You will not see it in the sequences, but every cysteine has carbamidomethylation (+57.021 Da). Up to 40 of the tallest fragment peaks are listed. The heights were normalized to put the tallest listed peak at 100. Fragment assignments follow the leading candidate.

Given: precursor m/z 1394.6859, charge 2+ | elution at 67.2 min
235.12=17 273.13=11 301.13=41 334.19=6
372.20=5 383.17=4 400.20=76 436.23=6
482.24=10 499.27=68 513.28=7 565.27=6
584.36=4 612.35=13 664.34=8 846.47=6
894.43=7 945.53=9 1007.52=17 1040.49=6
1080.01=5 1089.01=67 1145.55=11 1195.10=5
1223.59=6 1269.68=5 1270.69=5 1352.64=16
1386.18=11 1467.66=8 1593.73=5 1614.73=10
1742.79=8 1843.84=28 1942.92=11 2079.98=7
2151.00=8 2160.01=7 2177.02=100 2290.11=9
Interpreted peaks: 436.23 (y3), 565.27 (y4), 664.34 (y5), 894.43 (y7), 1007.52 (y8), 1223.59 (y10), 1352.64 (y11), 1467.66 (y12), 1614.73 (y13), 1742.79 (y14), 1843.84 (y15), 1942.92 (y16), 2079.98 (y17), 1040.49 (y17++), 2177.02 (y18), 1089.01 (y18++), 2290.11 (y19), 1145.55 (y19++), 1195.10 (y20++), 301.13 (b2), 400.20 (b3), 499.27 (b4), 612.35 (b5), 846.47 (b7), 945.53 (b8), 2160.01 (y18-NH3), 1080.01 (y18-H2O++), 383.17 (b3-NH3), 482.24 (b4-NH3), 273.13 (a2), 372.20 (a3), 584.36 (a5), 1386.18 (prec-NH3++), 235.12 (int(PH)), 334.19 (int(PHV))
Suggested sequence: NWVVIPHVTQFDETDITEVENFR
ID confidence: 99%
Not ruled out: none close
Modifications: none | Molecular formula: C126H186N32O40 | Explained intensity: 95% | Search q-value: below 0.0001 | Taxon: Photorhabdus laumondii | Measured neutral mass: 2787.357 Da

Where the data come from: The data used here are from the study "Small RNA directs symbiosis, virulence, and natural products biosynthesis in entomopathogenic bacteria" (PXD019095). Organism: Photorhabdus laumondii. The study examines how the Hfq-dependent small RNA ArcZ controls specialized metabolite production in entomopathogenic bacteria by base-pairing with the mRNA of the repressor HexA. Label-free proteomics of bacterial cell pellets was used alongside transcriptomics to describe the regulon. Digestion: trypsin. Recorded on Q Exactive.